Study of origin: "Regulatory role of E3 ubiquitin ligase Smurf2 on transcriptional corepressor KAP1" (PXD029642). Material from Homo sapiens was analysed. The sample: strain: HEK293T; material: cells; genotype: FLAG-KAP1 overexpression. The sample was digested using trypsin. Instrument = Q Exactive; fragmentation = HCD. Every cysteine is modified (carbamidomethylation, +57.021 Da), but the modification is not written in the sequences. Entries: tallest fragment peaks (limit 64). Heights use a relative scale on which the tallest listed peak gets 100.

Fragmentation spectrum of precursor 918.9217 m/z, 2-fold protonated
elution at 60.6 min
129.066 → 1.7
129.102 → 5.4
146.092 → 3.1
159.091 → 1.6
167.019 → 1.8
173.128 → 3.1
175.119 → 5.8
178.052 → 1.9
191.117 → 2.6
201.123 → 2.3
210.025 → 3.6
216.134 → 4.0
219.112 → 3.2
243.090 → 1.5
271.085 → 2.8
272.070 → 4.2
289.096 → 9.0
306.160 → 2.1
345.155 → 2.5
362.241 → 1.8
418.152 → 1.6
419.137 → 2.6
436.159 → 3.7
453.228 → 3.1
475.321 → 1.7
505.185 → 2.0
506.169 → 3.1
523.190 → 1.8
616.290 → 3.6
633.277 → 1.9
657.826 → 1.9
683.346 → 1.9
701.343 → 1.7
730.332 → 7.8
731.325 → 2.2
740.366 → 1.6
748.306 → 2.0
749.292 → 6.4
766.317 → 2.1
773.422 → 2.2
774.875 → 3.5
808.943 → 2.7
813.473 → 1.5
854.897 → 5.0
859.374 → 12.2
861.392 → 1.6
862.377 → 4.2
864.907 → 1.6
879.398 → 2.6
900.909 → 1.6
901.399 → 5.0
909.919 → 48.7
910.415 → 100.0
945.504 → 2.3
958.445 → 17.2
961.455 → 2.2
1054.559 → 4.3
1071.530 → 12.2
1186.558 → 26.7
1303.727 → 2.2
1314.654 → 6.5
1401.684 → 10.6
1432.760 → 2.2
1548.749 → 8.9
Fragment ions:
y1 +R: 175.12
y2 +M: 306.16
y3 +F: 453.23
y4 +Y: 616.29
y5 +N: 730.33
y6 +E: 859.37
y7 +V: 958.45
y8 +I: 1071.53
y9 +D: 1186.56
y10 +K: 1314.65
y10^2+: 657.83
y11 +S: 1401.68
y11^2+: 701.34
y12 +F: 1548.75
y12^2+: 774.88
y13^2+ +C: 854.90
b2 +QC: 289.10
b3 +F: 436.16
b4 +S: 523.19
b6 +KD: 766.32
b7 +I: 879.40
b2-H2O: 271.09
b2-NH3: 272.07
b3-H2O: 418.15
b3-NH3: 419.14
b4-H2O: 505.19
b4-NH3: 506.17
b5-H2O: 633.28
b6-H2O: 748.31
b6-NH3: 749.29
b7-H2O: 861.39
b7-NH3: 862.38
b8-NH3: 961.46
parent-H2O^2+: 909.92
parent-NH3^2+: 910.42
int(SK): 216.13
First choice: QCFSKDIVENYFMR, probability 99%
Formula: C81H121N21O24S2
Explained intensity: 83%
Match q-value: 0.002
Taxon: Homo sapiens
Residues the ladder does not order: none